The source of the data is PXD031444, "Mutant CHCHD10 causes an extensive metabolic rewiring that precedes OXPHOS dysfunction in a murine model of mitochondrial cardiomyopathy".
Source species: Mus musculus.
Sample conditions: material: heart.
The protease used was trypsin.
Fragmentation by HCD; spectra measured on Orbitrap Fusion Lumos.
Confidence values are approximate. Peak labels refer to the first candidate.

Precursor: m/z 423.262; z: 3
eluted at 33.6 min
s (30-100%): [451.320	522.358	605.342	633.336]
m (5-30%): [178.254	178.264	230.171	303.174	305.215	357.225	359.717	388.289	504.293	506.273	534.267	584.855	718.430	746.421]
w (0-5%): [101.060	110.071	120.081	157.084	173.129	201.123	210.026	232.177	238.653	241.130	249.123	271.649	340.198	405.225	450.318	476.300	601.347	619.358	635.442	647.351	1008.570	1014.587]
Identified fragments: 451.32 y1 +K(+304.21); 522.36 y2 +A; 635.44 y3 +I; 584.86 y7^2; 201.12 b2 +VT; 357.23 b3 +R; 504.29 b4 +F; 633.34 b5 +E; 746.42 b6 +I; 340.20 b3-NH3; 173.13 a2; 476.30 a4; 605.34 a5; 718.43 a6; 405.23 TRF internal; 534.27 TRFE internal; 120.08 F immonium; 305.22 intact tag
Putative IDs:
  VTRFEIAK(+304.21) | 99%
Modified residues: a TMTpro tag on K8
Chemical formula: C52[13C]7H99N13[15N]2O15
Backbone bonds with an ion: 7 of 7
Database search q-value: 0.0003
From protein: Titin (Ttn, A2ASS6)
Position in protein: 25766-25773
Taxon: Mus musculus
Order taken from the database: none